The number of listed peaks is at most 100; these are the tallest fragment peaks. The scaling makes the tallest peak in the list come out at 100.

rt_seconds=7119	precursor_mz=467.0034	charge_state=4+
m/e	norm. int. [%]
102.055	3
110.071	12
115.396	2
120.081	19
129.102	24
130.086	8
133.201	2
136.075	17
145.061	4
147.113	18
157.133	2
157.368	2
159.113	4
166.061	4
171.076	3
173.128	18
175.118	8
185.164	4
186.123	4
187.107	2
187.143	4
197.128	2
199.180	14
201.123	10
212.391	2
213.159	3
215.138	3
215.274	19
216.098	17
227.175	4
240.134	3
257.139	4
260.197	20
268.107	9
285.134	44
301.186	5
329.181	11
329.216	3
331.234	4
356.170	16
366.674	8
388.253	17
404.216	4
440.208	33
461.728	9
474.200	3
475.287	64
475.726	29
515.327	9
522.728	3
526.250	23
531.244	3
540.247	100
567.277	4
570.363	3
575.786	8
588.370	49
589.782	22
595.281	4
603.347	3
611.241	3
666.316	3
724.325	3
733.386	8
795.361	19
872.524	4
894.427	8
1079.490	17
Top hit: FHALTGHDAEVVLSGALK - firm
Mods: none
Mass error: +0.1 ppm
Bond coverage: 12 of 17
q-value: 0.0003
Neutral mass: 1863.984 Da
Peak identities: b10(2+) (540.25), y5 (475.29), y6 (588.37), b2 (285.13), b8(2+) (440.21), b9(2+) (475.73), y1-H2O (129.10), b11(2+) (589.78), y2 (260.20), Imm-F (120.08), int(LS-CO) (173.13), y1 (147.11), y4 (388.25), b10 (1079.49), int(SGA) (216.10), b3 (356.17), Imm-H (110.07), int(LSGA) (329.18), int(LS) (201.12), y1-NH3 (130.09), a2 (257.14), int(LT-CO) (187.14), y3 (331.23), int(VL-CO) (185.16), int(SG) (145.06), b10-H2O(2+) (531.24), y6-H2O (570.36), int(VL) (213.16), int(LT) (215.14), Imm-E (102.06), int(LT-H2O) (197.13)

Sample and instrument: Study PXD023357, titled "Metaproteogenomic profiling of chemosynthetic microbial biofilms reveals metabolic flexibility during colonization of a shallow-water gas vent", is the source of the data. Recorded for this sample: organism: microbial mat metagenome (Epsilon- and Gammaproteobacteria); material: filamentous microbial biofilm; setting: shallow-water marine gas vent, about 3 m depth; extract: total protein, Laemmli buffer and urea, in-gel trypsin digest; method: label-free nanoLC-MS/MS, C18, Q Exactive HF, data-dependent acquisition. The proteins were cleaved with trypsin.